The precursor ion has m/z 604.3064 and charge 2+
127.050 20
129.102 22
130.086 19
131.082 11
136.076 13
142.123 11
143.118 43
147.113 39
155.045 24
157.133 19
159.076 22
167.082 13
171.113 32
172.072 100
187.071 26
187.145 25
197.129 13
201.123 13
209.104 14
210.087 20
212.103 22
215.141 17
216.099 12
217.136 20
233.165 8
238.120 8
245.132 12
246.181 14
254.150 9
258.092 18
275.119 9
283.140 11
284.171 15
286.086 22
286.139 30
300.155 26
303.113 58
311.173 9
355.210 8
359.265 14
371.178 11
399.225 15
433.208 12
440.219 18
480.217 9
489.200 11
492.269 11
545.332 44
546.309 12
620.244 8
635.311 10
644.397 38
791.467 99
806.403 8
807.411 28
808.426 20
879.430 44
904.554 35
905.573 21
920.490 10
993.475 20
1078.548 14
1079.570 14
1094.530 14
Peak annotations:
ion	m/z
y1 +K	147.113
y5	635.311
y7 +PF	879.430
y7++	440.219
y8 +N	993.475
y9 +T	1094.530
b2 +IT	215.141
y1-H2O	129.102
y1-NH3	130.086
b2-H2O	197.129
b3-H2O	311.173
a2	187.145
Peptide matches: {"ITNPFEDMLK": "confident"}
Elemental formula: C54H86N12O17S | Monoisotopic mass: 1206.5955 Da | Precursor error: +2.3 ppm | Share of listed intensity explained: 18% | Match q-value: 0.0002 | Order taken from the database: P4-F5, E6-L9
Probable co-eluting peptide: VADALTNAVAHVDDM[Oxidation]PNALSALSDLHAHK/5 at m/z 603.30, with b2 171.113, y2 284.171, b3 286.139, y3 355.210, y4 492.269, y7 807.411

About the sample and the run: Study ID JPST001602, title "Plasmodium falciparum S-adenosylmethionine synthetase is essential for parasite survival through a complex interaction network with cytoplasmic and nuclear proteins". Enzymatic digestion was performed using trypsin. The experiment used HCD for fragmentation.